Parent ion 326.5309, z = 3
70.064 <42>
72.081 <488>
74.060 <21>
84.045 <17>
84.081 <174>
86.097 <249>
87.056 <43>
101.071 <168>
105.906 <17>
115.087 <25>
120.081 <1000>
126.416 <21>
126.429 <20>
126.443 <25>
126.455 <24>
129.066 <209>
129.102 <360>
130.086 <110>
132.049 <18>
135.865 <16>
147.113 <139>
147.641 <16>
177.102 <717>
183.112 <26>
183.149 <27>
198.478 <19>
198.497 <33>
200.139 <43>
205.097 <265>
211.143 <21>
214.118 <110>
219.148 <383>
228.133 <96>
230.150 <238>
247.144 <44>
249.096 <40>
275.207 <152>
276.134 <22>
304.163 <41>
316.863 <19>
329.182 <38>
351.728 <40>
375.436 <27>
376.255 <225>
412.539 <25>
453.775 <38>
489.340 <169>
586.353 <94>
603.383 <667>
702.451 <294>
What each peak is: 147.113: y1; 74.060: y1++; 275.207: y2; 376.255: y3; 489.340: y4; 603.383: y5; 702.451: y6; 351.728: y6++; 453.775: y8++; 129.066: b2; 276.134: b3; 129.102: y1-H2O; 130.086: y1-NH3; 586.353: y5-NH3; 101.071: a2; 177.102: internal GF-CO; 200.139: internal NI-CO; 205.097: internal GF; 214.118: internal VN; 219.148: internal FV-CO; 228.133: internal NI; 230.150: internal TK; 247.144: internal FV; 304.163: internal GFV; 329.182: internal NIT; 72.081: immonium V; 84.081: immonium K-NH3; 86.097: immonium L/I; 87.056: immonium N; 120.081: immonium F
Proposed peptides:
#1 AGFVNITKK (very high)
PTMs: none | Calculated monoisotopic mass: 976.5706 Da | Error: +0.3 ppm | Intensity explained: 93% | Bonds covered: 8 of 8 | Measured neutral mass: 976.571 Da | Specificity: one end was not made by the enzyme | Order not fixed by the main ion series: none

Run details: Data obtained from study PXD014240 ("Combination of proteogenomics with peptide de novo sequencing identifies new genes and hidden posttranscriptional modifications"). Sample organism: Sordaria macrospora. The sample: strain: R19027 (wild type); genotype: wild type; genome: PRJNA391581; material: mycelium; time: 7 days; medium: BMM liquid medium; method: trypsin digestion, pH 8. The proteins underwent trypsin digestion.